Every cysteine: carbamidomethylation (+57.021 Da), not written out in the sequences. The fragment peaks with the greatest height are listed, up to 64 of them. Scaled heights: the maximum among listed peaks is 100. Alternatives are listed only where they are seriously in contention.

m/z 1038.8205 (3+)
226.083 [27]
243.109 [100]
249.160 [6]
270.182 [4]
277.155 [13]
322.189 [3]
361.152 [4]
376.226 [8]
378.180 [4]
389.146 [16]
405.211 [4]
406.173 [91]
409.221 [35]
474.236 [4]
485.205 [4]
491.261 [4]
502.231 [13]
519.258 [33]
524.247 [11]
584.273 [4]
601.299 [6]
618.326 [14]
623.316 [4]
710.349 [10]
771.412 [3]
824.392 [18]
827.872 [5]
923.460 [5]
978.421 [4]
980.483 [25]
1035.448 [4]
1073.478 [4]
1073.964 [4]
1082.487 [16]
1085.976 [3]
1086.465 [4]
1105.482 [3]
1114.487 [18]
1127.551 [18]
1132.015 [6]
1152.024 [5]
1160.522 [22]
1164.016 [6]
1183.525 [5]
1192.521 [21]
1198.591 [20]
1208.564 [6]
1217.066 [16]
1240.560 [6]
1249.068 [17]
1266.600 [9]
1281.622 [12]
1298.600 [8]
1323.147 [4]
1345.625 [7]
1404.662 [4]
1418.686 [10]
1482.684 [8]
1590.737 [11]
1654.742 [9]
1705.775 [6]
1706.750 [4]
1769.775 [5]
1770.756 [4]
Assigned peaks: 226.08 -> b2-NH3 | 243.11 -> b2 | 249.16 -> int YL-CO | 270.18 -> int VLG | 277.16 -> int YL | 322.19 -> y2 | 376.23 -> int YLV | 378.18 -> a3 | 389.15 -> b3-NH3 | 406.17 -> b3 | 409.22 -> y3 | 491.26 -> a4 | 502.23 -> b4-NH3 | 519.26 -> b4 | 524.25 -> y4 | 601.30 -> b5-NH3 | 618.33 -> b5 | 623.32 -> y5 | 710.35 -> y6 | 771.41 -> b7-NH3 | 824.39 -> y7 | 827.87 -> y15^2+ | 923.46 -> y8 | 978.42 -> y17^2+ | 980.48 -> y9 | 1035.45 -> y18^2+ | 1082.49 -> y20-CH4SO^2+ | 1085.98 -> y19^2+ | 1105.48 -> y20-H2O^2+ | 1114.49 -> y20^2+ | 1127.55 -> y10 | 1132.02 -> y21-CH4SO^2+ | 1160.52 -> y22-CH4SO^2+ | 1164.02 -> y21^2+ | 1183.53 -> y22-H2O^2+ | 1192.52 -> y22^2+ | 1198.59 -> y11 | 1217.07 -> y23-CH4SO^2+ | 1240.56 -> y23-NH3^2+ | 1249.07 -> y23^2+ | 1266.60 -> y24-CH4SO^2+ | 1281.62 -> y12-CH4SO | 1298.60 -> y24^2+ | 1345.63 -> y12 | 1418.69 -> y13-CH4SO | 1482.68 -> y13 | 1590.74 -> y15-CH4SO | 1654.74 -> y15 | 1769.78 -> y16
Leading candidate: NQYLVLGVGTNWN(deam)GDHM(ox)AFGVNSVDSFR
Probability correct: 98%
Modifications: deamidation on N13 and oxidation on M17; Molecular formula: C137H200N38O44S; Theoretical neutral mass: 3113.4301 Da; Mass error: +3.1 ppm; Matched intensity: 92%; Bond coverage: 24 of 27; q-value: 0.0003; Observed mass: 3113.440 Da; Order not shown by the fragments: N1-Q2, G14-D15, F27-R28

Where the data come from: Origin (species): Bombyx mori. The sample: material: whole animal; time: pupa, day 3 post-pupation; stage: pupa. Protease for the digest: trypsin. Acquired on Orbitrap Exploris 480 with HCD.